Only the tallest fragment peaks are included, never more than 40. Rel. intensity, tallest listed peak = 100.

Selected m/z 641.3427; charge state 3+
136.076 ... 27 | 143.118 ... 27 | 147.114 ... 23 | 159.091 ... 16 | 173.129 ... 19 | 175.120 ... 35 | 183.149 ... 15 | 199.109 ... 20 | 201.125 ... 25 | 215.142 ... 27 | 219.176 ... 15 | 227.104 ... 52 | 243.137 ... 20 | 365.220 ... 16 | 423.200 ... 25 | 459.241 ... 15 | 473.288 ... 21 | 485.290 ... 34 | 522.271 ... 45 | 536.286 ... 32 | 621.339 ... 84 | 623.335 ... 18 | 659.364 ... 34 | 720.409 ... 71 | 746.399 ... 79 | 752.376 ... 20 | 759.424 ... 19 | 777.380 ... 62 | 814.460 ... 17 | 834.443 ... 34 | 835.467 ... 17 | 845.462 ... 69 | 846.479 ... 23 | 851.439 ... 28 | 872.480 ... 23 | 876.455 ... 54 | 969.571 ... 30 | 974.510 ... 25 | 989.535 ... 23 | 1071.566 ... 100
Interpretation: GHEVVVVMPEVSWQLGR
Estimated confidence: 0.99
PTMs: none | Calculated mass: 1920.9880 Da | Error: +9.5 ppm | Bonds covered: 11 of 16 | Observed mass: 1921.006 Da | Stretches of unproven order: G1-V4, Q14-G16
Assignments:
159.091 immonium W
175.120 y1
199.109 internal PE-CO
227.104 internal PE
423.200 b4
473.288 y4
522.271 b5
536.286 y9++
621.339 b6
659.364 y5
720.409 b7
746.399 y6
845.462 y7
851.439 b8
974.510 y8
1071.566 y9

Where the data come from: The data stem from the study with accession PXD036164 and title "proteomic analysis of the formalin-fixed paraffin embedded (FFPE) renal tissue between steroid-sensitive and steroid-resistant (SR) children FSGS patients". Organism(s): Homo sapiens. Conditions of this sample: material: kidney biopsy, formalin-fixed paraffin-embedded; clinical group: focal segmental glomerulosclerosis (children). Protease: trypsin. MS/MS on Q Exactive HF, fragmentation by HCD.